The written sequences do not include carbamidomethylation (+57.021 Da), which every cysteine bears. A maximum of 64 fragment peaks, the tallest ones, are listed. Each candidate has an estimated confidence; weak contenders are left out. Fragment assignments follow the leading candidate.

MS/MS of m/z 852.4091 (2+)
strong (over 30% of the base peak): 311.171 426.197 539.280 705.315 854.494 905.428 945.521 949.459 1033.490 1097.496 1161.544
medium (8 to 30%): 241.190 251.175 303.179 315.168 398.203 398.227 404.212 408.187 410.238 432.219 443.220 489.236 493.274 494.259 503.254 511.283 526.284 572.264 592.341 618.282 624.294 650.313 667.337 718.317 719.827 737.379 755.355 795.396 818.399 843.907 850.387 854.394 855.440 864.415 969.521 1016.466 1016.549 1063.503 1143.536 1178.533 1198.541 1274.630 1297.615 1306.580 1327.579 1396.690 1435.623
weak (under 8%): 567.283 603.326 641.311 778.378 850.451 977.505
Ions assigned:
949.459: y9
1435.623: y13
1178.533: y11
1063.503: y10
1306.580: y12
398.227: b3
241.190: a2
624.294: y6
404.212: y4
526.284: b4
737.379: y7
718.317: y13++
251.175: b2-H2O
755.355: b6
641.311: b5
Candidate sequences:
1. (ac)-LLEQDNPDLGYDAAK, probability 0.85
Chemical formula: C74H114N18O28
Matched intensity: 19%
Backbone bonds with an ion: 8 of 14
Neutral mass: 1702.804 Da
Order taken from the database: L1-L2, P7-D8, G10-Y11, D12-K15

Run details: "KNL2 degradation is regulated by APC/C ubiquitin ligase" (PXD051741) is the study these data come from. The sample derives from Arabidopsis thaliana. Conditions of this sample: extract: IgG bead affinity purification, in-gel tryptic digest. Protease used: trypsin. Spectrometer: maXis.